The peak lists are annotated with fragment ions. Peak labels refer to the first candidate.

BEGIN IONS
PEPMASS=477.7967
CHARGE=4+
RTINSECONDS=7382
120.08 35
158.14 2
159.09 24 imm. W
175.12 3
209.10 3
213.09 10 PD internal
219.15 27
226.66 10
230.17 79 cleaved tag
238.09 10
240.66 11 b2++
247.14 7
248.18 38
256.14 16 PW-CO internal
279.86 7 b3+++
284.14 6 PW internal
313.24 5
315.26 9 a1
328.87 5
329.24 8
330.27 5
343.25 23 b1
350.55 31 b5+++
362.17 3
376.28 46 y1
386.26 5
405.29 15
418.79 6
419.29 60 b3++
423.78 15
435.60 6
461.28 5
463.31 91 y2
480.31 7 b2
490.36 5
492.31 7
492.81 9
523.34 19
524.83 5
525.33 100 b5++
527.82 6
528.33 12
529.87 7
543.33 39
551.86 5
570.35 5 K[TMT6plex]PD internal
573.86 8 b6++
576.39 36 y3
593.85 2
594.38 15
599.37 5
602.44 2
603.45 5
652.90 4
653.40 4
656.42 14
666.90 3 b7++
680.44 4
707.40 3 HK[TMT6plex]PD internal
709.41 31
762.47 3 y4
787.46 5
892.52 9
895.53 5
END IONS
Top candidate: [TMT6plex]-IHK[TMT6plex]PDPWLSK[TMT6plex]
Posterior probability: 0.99
PTMs: a TMT 6/10/11-plex tag on the N-terminus, a TMT 6/10/11-plex tag on K3 and a TMT 6/10/11-plex tag on K10
Elemental formula: C82[13C]12H149N18[15N]3O20
Calculated mass: 1907.1601 Da
Explained intensity: 57%
Protein's organism: Homo sapiens
Residues the ladder does not order: P4-D5

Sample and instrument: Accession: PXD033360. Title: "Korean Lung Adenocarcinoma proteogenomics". The sample analysed here came from Homo sapiens. Proteins were cut into peptides with trypsin. Which instrument and fragmentation? Q Exactive and HCD.